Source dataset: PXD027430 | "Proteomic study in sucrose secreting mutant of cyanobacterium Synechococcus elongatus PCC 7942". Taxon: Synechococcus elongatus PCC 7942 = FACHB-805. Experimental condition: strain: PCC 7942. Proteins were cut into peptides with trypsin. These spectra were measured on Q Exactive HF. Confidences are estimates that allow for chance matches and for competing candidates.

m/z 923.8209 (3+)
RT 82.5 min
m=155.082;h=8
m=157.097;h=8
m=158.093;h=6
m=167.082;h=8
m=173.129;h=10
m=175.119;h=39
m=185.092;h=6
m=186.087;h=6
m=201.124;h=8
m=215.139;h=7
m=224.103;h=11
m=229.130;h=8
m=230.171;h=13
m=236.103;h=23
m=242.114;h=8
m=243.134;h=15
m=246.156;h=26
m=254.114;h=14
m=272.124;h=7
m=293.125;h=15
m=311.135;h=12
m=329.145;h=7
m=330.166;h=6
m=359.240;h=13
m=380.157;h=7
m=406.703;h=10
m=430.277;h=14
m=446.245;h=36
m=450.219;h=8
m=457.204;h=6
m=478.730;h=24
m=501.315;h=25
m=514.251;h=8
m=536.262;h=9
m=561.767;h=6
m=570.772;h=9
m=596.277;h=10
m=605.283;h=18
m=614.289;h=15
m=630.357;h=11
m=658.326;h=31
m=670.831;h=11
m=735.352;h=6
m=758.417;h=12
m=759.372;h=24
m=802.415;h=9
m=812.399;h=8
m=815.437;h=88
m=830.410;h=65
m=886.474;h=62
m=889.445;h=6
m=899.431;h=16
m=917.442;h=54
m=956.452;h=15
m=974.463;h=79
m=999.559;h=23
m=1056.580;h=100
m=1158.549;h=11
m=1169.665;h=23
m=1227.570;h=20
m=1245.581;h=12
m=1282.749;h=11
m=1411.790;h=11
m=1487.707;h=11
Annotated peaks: y(1)+ +R (175.119), y(2)+ +A (246.156), y(3)+ +I (359.240), y(4)+ +A (430.277), y(5)+ +A (501.315), y(6)+ +E (630.357), y(7)+ +Q (758.417), y(8)+ +G (815.437), y(9)+ +A (886.474), y(10)+ +L (999.559), y(11)+ +G (1056.580), y(12)+ +L (1169.665), y(13)+ +L (1282.749), y(14)+ +E (1411.790), b(2)+ +(+229.16)-SE (446.245), b(4)+ +PD (658.326), b(5)+ +T (759.372), b(6)+ +A (830.410), b(7)+ +S (917.442), b(8)+ +G (974.463), b(10)+ +PS (1158.549), b(11)+ +S (1245.581), b(13)+ +IE (1487.707), y(1)-NH3+ (158.093), y(2)-NH3+ (229.130), b(6)-H2O+ (812.399), b(7)-H2O+ (899.431), b(8)-H2O+ (956.452), b(11)-H2O+ (1227.570), a(6)+ (802.415), a(7)+ (889.445), internal GP (155.082), internal PS-CO (157.097), internal PS-H2O (167.082), internal SI-CO (173.129), internal PS (185.092), internal GQ (186.087), internal SI (201.124), internal IE-CO (215.139), internal SGP-H2O (224.103), internal SGP (242.114), internal IE (243.134), internal PSS-H2O (254.114), internal PSS (272.124), internal QEA-H2O (311.135), internal QEA (329.145), internal SIE (330.166), internal PSSIE (514.251), tag ion (230.171)
Ranked matches:
  (+229.16)-SEPDTASGPSSIELLGLAGQEAAIAR (very strong, 99%)
Chemical formula: C115[13C]4H198N31[15N]O43 | Theoretical neutral mass: 2768.4395 Da | Share of listed intensity explained: 85% | Backbone bonds with an ion: 22 of 25 | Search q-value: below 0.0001 | Order not shown by the fragments: S1-E2, P3-D4, P9-S10